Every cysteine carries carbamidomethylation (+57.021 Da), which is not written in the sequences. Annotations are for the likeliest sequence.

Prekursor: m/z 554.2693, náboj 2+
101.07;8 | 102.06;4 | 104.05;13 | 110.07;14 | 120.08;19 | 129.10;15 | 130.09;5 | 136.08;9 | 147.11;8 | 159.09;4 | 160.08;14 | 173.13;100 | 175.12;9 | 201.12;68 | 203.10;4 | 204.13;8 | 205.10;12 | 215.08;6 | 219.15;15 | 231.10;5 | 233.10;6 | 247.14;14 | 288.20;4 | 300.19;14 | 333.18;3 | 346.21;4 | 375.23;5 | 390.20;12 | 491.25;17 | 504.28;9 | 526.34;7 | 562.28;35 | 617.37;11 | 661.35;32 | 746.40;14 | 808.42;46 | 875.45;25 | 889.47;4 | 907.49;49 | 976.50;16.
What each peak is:
- y7, 875.45
- y8, 976.50
- y6, 746.40
- imm. M, 104.05
- a2, 205.10
- y5, 617.37
- y1, 175.12
- y4, 504.28
- b2-H2O, 215.08
- b2, 233.10
- y3, 375.23
- imm. E, 102.06
- y2, 288.20
Putative peptide: MTEELESLR
Probability: 0.99
Modifications: none
Theoretical neutral mass: 1106.5278 Da
Bonds covered: 8 of 8
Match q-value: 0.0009
Neutral mass: 1106.524 Da
Likely also present: TVVFVATGEGK [z=2] - y1 147.11, b2 201.12, y2 204.13, b3 300.19, y3 333.18, y4 390.20, y5 491.25, y6 562.28, y7 661.35, y8 808.42, y9 907.49

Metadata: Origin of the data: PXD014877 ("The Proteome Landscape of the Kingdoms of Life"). Conditions of this sample: organism: Gallus gallus; fraction: high-pH fraction 7. The digest was prepared with trypsin. The peptide ions were fragmented by HCD; the mass spectrometer was Q Exactive.